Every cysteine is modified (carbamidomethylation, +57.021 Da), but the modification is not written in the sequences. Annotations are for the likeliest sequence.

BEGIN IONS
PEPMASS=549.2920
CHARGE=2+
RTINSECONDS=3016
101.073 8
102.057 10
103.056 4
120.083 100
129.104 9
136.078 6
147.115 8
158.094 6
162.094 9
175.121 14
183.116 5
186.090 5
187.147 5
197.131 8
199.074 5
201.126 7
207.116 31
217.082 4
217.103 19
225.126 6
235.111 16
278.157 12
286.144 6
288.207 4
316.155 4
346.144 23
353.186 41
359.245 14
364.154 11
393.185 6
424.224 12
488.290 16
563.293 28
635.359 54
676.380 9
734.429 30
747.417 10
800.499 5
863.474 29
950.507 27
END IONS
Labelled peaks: 175.121 y1+ | 288.207 y2+ | 359.245 y3+ | 488.290 y4+ | 635.359 y5+ | 734.429 y6+ | 863.474 y7+ | 950.507 y8+ | 235.111 b2+ | 364.154 b3+ | 158.094 y1-NH3+ | 217.103 b2-H2O+ | 346.144 b3-H2O+ | 207.116 a2+ | 316.155 SEV internal | 102.057 imm. E | 120.083 imm. F
Potential peptides:
  FSEVFEAIR, probability 99%
PTMs: none; Calculated monoisotopic mass: 1096.5553 Da; Share of listed intensity explained: 65%; Bond coverage: 8 of 8; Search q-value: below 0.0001; Source protein: Chromosome partition protein Smc (smc, A0AAW8R7D9); Species: Carnobacterium divergens; Measured neutral mass: 1096.569 Da

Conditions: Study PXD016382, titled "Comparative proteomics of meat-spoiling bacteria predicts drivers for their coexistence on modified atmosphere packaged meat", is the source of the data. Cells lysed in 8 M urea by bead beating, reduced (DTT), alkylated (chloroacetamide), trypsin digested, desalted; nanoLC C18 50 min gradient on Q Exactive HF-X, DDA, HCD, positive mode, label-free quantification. Experimental condition: material: bacterial cells; medium: meat simulation medium; time: exponential growth phase. The protease used was trypsin. Instrument: Q Exactive HF-X (fragmentation by HCD).